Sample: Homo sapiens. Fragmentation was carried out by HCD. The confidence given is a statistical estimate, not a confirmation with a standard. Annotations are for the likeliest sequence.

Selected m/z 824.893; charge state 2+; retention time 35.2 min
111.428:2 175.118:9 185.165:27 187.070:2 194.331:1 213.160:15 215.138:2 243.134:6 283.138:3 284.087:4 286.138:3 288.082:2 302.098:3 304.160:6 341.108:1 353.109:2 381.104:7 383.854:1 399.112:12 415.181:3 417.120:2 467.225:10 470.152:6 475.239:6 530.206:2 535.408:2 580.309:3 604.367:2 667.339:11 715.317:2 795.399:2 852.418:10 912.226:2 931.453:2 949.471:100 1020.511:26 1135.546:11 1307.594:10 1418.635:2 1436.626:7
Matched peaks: 949.471 -> y8 | 185.165 -> a2 | 1020.511 -> y9 | 213.160 -> b2 | 667.339 -> y5 | 1135.546 -> y10 | 467.225 -> y3 | 1307.594 -> y12 | 852.418 -> y7 | 175.118 -> y1 | 1436.626 -> y13 | 243.134 -> internal LE | 475.239 -> y8++ | 304.160 -> y2 | 284.087 -> internal EGD-H2O | 415.181 -> internal LEGD | 580.309 -> y4 | 302.098 -> internal EGD | 283.138 -> internal PGQ | 931.453 -> y8-H2O | 795.399 -> y6 | 187.070 -> internal EG | 215.138 -> internal LE-CO | 288.082 -> internal GDD
Suggested sequence: VLEGDDAPGQSLYER (prob. 99%)
Molecular formula: C70H109N19O27; Calculated monoisotopic mass: 1647.7740 Da; Share of listed intensity explained: 85%; Bonds covered: 12 of 14; From protein: Inactive peptidyl-prolyl cis-trans isomerase FKBP6 (FKBP6, O75344); Position in protein: 10-24